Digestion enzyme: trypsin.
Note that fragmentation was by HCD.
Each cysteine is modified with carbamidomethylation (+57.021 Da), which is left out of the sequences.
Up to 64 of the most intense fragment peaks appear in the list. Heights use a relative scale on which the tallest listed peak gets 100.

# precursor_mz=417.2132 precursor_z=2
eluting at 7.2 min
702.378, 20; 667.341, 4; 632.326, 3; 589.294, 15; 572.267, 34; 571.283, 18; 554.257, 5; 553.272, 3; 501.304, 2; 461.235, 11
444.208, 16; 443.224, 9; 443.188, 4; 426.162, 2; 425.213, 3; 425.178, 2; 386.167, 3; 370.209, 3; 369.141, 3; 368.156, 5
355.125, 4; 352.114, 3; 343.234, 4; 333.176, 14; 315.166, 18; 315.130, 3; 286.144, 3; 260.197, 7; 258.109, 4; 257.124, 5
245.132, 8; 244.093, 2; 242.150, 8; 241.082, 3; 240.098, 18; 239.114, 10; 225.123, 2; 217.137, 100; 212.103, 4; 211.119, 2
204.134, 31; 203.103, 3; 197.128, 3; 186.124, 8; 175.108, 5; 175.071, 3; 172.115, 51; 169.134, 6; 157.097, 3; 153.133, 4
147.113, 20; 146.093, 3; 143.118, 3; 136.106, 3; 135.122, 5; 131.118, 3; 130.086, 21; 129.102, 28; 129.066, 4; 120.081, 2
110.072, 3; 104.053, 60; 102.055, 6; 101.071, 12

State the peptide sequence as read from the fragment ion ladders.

Precursor: m/z 417.2132; charge: 2+; neutral mass: 832.412 Da.

For the y series, read from the C-terminus and start from water plus a proton (19.018):
y1 147.113: +128.095 = K
y2 204.134: +57.021 = G
y3 333.176: +129.042 = E
y4 461.235: +128.059 = Q
y5 589.294: +128.059 = Q
y6 702.378: +113.084 = L/I
From: last y ion; to: whole peptide (MH+); difference: 131.04 = M

The peptide comes out as MLQQEGK, calculated mass 832.411 Da. Telling L from I takes more than these masses.

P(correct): 99%
Interpreted peaks:
217.137: a2
104.053: M immonium
572.267: y5-NH3
204.134: y2
129.102: y1-H2O
130.086: y1-NH3
702.378: y6
147.113: y1
240.098: int(QE-H2O)
315.166: y3-H2O
571.283: y5-H2O
444.208: y4-NH3
589.294: y5
333.176: y3
101.071: Q immonium
461.235: y4
443.224: y4-H2O
242.150: int(LQ)
186.124: y2-H2O
245.132: b2
102.055: E immonium
368.156: int(QQE-H2O)
257.124: int(QQ)
258.109: int(QE)
443.188: int(QQEG)
386.167: int(QQE)
315.130: int(QEG)
370.209: int(LQQ)
286.144: y5-H2O++